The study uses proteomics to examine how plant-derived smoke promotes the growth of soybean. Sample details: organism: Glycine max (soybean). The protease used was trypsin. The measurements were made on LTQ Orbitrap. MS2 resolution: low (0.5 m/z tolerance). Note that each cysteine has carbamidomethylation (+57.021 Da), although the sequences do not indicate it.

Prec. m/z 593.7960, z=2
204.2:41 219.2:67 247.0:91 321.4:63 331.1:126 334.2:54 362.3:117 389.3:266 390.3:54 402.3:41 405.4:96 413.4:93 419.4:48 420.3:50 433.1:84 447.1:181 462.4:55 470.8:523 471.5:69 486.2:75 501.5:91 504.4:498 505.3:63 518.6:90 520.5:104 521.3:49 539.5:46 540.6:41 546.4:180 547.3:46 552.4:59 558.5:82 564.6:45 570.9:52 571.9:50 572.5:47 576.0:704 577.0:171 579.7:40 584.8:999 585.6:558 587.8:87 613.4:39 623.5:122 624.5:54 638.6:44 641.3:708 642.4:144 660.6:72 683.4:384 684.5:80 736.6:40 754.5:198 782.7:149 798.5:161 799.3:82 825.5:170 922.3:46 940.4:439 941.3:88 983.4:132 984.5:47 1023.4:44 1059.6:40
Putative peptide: FVDAIHN[+0.9840]GQGK 98%
Modified residues: deamidation on N7
Precursor mass error: -0.3 ppm
Explained intensity: 61%
Backbone bonds with an ion: 8 of 10
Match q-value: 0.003
Order taken from the database: G8-Q9, G10-K11
Interpreted peaks: 204.2 (y2) | 219.2 (a2) | 334.2 (a3) | 362.3 (b3) | 389.3 (y4) | 390.3 (y4 isotope) | 413.4 (y8++) | 433.1 (b4) | 470.8 (y9++) | 504.4 (y5) | 505.3 (y5 isotope) | 520.5 (y10++) | 546.4 (b5) | 547.3 (b5 isotope) | 584.8 (precursor-H2O++) | 641.3 (y6) | 642.4 (y6 isotope) | 683.4 (b6) | 684.5 (b6 isotope) | 754.5 (y7) | 798.5 (b7) | 799.3 (b7 isotope) | 825.5 (y8) | 940.4 (y9) | 941.3 (y9 isotope) | 983.4 (b9) | 984.5 (b9 isotope)